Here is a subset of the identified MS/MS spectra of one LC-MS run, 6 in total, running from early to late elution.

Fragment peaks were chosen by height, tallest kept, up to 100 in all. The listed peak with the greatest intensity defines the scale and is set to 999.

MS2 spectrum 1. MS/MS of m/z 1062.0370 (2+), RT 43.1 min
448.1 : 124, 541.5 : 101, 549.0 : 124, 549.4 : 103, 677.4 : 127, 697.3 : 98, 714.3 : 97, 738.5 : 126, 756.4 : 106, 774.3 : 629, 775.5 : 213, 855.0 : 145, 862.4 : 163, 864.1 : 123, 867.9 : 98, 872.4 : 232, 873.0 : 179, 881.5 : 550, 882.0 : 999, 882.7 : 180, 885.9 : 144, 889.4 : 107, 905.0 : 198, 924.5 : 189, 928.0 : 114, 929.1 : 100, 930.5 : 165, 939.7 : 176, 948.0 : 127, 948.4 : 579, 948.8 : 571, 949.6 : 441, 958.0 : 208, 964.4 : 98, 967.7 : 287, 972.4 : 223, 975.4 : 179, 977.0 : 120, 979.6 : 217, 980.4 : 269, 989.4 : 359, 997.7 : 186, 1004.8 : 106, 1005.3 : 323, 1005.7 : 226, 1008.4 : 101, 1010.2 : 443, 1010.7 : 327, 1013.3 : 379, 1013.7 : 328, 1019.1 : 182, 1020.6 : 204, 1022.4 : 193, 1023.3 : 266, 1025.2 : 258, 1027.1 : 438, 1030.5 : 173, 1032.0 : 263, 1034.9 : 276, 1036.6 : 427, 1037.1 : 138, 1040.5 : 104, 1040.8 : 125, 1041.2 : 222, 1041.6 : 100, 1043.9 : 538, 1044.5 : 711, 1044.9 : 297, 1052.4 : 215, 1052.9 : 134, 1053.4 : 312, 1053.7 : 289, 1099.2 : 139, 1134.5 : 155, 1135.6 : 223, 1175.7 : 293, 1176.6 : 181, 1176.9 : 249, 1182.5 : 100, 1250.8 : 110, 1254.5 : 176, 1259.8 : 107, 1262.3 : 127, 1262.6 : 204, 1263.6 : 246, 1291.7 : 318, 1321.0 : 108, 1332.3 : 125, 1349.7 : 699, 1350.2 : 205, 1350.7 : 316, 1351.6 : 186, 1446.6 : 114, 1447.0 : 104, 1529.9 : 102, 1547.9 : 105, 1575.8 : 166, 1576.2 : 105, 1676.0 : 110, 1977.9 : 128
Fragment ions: y4 at 448.1 | y5 at 549.0 | y7 or b6 at 677.4 | y8-H2O at 756.4 | y8 at 774.3 | y8+i at 775.5 | y17^2 at 881.5 | b8 at 948.4 | y10-NH3 at 972.4 | y10 at 989.4 | b9 at 1005.3 | precursor-H2O^2 at 1053.4 | b10 at 1134.5 | y12 at 1175.7 | y12+i at 1176.6 | b11 at 1262.6 | b12 at 1349.7 | y14 or b13 at 1446.6
Interpretation: VFDTTLRDGEQSPGATLTSK
Match confidence: almost certain, 99%

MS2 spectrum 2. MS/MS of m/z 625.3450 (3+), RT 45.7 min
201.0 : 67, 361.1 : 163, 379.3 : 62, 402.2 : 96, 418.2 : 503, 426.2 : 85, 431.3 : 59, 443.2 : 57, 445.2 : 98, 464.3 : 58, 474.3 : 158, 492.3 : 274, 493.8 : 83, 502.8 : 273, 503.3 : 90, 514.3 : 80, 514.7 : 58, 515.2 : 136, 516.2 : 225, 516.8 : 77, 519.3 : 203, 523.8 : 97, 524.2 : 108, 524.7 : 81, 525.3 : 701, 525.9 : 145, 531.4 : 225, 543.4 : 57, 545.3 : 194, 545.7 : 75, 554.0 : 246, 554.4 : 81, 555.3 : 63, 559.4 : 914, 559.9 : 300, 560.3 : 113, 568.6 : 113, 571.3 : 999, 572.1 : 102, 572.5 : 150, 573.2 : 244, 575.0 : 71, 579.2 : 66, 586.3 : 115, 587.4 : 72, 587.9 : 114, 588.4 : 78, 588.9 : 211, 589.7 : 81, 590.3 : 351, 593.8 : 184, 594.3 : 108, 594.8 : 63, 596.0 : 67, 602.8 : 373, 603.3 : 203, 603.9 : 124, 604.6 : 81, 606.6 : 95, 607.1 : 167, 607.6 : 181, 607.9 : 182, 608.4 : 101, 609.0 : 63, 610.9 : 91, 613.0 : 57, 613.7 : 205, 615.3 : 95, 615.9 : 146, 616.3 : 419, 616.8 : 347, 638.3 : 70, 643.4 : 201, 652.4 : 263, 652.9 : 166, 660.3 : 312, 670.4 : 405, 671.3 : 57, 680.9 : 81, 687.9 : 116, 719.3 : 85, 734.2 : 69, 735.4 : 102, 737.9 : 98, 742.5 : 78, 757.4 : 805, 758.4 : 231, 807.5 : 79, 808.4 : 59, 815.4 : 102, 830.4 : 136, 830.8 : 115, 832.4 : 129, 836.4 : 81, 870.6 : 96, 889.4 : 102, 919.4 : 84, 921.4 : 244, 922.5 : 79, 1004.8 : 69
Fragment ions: y8^2 at 379.3 | b7^2 at 445.2 | b8^2 at 502.8 | y5 at 514.3 | b9^2 at 559.4 | y6 at 571.3 | y6+i at 572.1 | b5 at 579.2 | b10^2 at 602.8 | b11^2 or y7-H2O at 652.4 | y7 at 670.4 | y7+i at 671.3 | b12^2 at 680.9 | b13^2 at 737.9 | b6 at 742.5 | y8 at 757.4 | y8+i at 758.4 | y15^2 at 830.4 | y9 at 870.6 | b7 at 889.4
Interpretation: ITHKVYFDISVGNPVGK
Match confidence: almost certain, 99%

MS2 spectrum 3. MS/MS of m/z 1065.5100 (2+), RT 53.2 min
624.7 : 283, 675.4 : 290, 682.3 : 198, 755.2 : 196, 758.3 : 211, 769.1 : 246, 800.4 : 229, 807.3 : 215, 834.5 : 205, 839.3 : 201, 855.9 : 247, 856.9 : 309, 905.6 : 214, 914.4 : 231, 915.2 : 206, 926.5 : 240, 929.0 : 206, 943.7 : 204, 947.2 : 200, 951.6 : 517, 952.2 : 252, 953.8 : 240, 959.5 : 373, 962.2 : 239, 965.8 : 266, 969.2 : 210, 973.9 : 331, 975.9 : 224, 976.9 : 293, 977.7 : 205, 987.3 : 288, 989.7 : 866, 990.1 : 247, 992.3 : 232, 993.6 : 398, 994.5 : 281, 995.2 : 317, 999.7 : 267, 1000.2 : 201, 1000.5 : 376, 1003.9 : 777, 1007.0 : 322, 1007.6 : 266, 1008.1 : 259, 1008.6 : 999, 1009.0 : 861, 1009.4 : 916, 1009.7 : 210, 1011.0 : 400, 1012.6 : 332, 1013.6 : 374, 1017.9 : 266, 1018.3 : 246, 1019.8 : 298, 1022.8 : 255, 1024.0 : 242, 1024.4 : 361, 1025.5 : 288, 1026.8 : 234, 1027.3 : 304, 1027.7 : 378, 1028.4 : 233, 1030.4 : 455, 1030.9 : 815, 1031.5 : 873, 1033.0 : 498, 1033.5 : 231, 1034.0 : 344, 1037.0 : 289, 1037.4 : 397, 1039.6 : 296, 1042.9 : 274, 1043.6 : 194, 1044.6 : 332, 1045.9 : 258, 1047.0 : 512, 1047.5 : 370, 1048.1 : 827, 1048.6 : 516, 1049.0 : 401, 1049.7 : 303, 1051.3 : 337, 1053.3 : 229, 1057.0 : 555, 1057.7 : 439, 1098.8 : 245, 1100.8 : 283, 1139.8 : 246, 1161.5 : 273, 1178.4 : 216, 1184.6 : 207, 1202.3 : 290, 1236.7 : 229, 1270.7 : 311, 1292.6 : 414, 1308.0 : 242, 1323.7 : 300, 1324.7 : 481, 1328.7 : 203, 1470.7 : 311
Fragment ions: y6 at 675.4 | b7 at 807.3 | y9 at 993.6 | y9+i at 994.5 | y11 at 1236.7 | y12 at 1323.7 | y13 at 1470.7
Interpretation: DTTTQLFSENNGFGSIDKR
Match confidence: highly likely, 90%

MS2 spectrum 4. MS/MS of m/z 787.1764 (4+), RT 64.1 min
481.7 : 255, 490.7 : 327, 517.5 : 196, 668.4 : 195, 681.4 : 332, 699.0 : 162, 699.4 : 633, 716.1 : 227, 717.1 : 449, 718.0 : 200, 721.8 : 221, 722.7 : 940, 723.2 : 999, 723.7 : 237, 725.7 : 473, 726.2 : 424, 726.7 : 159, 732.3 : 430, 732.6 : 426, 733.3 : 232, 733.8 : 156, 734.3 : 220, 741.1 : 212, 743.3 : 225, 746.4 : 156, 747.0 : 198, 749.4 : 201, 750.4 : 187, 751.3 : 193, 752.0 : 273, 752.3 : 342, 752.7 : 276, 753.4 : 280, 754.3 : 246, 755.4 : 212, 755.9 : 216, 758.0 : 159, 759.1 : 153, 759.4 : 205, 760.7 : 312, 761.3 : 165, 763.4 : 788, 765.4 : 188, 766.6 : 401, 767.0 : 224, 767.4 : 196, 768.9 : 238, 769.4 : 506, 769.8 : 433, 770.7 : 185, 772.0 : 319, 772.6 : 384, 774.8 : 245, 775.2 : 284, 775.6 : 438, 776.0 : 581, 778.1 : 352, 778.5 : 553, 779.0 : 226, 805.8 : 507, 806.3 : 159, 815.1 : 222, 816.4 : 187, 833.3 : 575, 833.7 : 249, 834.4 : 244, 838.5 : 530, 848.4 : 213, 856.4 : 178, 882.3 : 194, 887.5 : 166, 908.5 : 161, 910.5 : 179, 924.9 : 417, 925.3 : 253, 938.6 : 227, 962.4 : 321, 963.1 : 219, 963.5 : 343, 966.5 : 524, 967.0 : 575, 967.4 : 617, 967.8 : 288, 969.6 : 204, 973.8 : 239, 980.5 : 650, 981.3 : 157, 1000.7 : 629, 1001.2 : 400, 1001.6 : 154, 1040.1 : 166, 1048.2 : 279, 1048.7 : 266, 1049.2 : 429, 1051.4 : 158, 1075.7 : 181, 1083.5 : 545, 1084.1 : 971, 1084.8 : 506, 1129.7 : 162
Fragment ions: y6 at 732.3 | b7 at 743.3 | b14^2 at 769.4 | y7 at 833.3 | b8 at 856.4 | b18^2 at 967.0 | b9 at 969.6 | y8 at 980.5 | b19^2 at 1048.2 | y9 at 1051.4 | b10 or b20^2 at 1083.5
Interpretation: DIQESIGIINTKPKPLAIYAFTNDENLK
Match confidence: almost certain, 99%

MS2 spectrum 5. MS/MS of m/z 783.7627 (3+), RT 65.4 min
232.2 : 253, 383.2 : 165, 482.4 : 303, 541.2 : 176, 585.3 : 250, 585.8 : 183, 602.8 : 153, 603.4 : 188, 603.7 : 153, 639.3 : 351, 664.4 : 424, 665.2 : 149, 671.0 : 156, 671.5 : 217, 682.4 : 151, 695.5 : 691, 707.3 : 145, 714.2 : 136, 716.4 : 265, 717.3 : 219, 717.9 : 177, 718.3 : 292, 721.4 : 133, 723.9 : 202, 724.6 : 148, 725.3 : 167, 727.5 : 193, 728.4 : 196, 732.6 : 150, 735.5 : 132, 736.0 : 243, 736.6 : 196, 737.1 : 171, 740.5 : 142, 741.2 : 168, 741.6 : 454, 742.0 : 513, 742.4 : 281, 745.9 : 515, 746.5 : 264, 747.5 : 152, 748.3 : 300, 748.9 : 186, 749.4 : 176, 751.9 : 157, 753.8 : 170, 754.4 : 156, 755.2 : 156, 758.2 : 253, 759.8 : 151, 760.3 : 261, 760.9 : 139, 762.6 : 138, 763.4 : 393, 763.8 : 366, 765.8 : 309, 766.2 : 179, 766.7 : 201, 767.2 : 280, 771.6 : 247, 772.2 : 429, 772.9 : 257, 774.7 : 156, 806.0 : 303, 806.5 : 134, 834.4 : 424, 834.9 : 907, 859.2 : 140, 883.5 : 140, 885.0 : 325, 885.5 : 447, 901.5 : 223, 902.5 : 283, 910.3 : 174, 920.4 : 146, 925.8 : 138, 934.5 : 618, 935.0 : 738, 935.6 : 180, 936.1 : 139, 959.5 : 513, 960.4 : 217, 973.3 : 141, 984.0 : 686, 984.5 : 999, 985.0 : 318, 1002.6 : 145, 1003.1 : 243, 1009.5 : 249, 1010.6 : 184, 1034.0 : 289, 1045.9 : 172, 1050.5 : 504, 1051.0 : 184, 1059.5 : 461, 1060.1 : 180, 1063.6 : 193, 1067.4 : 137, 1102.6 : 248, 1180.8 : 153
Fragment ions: b4 at 383.2 | b5 at 482.4 | b7 at 682.4 | y6 or y13^2 at 748.3 | y14^2 at 806.0 | y15^2 at 834.4 | y16^2 at 885.0 | y17^2 or y8-H2O at 934.5 | y18^2 at 984.5 | y9 at 1009.5 | b12 at 1180.8
Interpretation: VALVVVTGDRGLC(+57.02)GGFNNFIIK
Match confidence: almost certain, 99%

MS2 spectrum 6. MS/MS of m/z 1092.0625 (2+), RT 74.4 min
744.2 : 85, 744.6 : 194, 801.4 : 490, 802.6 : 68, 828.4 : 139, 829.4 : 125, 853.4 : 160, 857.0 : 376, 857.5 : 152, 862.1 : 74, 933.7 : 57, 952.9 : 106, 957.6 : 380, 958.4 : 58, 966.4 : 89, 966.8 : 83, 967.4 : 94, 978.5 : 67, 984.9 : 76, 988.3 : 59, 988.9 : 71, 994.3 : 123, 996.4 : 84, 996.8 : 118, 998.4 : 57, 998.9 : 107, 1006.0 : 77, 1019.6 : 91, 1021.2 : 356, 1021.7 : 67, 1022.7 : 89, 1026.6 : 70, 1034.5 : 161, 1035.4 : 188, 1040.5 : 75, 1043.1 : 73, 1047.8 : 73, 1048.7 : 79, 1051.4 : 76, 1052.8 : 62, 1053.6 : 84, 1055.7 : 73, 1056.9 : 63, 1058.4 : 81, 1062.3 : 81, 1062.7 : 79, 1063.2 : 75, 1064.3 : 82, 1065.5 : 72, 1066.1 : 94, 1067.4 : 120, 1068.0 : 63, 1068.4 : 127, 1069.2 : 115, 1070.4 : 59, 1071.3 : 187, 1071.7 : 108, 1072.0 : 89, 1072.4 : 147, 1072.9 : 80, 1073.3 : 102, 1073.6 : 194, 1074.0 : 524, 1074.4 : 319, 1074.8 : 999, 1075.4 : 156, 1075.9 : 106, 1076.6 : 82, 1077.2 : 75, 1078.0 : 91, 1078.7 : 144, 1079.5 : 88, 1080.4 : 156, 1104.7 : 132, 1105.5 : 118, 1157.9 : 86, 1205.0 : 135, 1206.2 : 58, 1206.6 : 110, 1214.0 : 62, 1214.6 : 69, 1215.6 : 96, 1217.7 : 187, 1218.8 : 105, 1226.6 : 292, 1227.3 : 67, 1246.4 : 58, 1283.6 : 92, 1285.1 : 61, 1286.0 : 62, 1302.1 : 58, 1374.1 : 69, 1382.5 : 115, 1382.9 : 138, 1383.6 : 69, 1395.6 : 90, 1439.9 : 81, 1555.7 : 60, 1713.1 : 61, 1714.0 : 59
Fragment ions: y7 at 744.6 | y8 at 801.4 | y8+i at 802.6 | b9 at 853.4 | y17^2 at 857.0 | y10 at 957.6 | y10+i at 958.4 | b10 at 966.4 | y11 at 1104.7 | y12 at 1217.7 | y12+i at 1218.8 | b12 at 1226.6 | b13 at 1283.6 | b15 at 1439.9 | y17 at 1713.1 | y17+i at 1714.0
Interpretation: (-17.03)-QC(+57.02)GAAPGDLILFGVGPVTSVNK
Match confidence: highly likely, 90%

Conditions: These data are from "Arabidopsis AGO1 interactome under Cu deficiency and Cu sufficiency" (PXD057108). Biological source: Arabidopsis thaliana. Experimental condition: strain: Col-0; material: seedlings; time: 12 days growth; extract: Strep-Tactin affinity purification of TST-AGO1 complexes. Proteolytic enzyme: trypsin. Fragment spectra were generated by CID and measured on Orbitrap Fusion. Fragment m/z values are accurate only to about 0.5.